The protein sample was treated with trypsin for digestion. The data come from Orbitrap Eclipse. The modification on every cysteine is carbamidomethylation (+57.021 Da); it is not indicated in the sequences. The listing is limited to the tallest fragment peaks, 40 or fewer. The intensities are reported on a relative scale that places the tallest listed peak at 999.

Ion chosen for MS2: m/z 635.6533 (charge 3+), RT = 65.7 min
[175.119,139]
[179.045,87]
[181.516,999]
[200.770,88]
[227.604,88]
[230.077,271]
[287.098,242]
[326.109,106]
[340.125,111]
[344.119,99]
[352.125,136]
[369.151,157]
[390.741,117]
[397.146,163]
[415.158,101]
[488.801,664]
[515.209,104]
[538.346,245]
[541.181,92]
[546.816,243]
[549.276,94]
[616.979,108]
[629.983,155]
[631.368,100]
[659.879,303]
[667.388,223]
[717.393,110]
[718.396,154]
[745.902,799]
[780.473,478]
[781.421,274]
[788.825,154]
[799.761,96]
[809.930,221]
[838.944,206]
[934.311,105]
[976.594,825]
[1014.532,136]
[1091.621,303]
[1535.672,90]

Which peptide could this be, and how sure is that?
GGDGGAGDGGLDPVLEHLLR
Certainty: confident

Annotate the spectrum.
976.594 [y8], 745.902 [y14^2+], 488.801 [y8^2+], 780.473 [y6], 659.879 [y12^2+], 1091.621 [y9], 781.421 [y15^2+], 230.077 [b3], 538.346 [y4], 287.098 [b4], 667.388 [y5], 809.930 [y16^2+], 397.146 [b6-H2O], 629.983 [prec-NH3^3+], 175.119 [y1], 390.741 [y6^2+], 717.393 [y13^2+], 326.109 [b5-H2O], 415.158 [b6], 631.368 [y11^2+], 344.119 [b5]

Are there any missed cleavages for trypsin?
No missed cleavages.

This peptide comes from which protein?
Inositol polyphosphate-related phosphatase domain-containing protein (CHLRE_07g352400v5, A0A2K3DLD8), residues 40 to 59.

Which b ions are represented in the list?
b3, b4, b5 and b6.

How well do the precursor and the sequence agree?
We calculate m/z 635.6535, so the error is -0.4 ppm.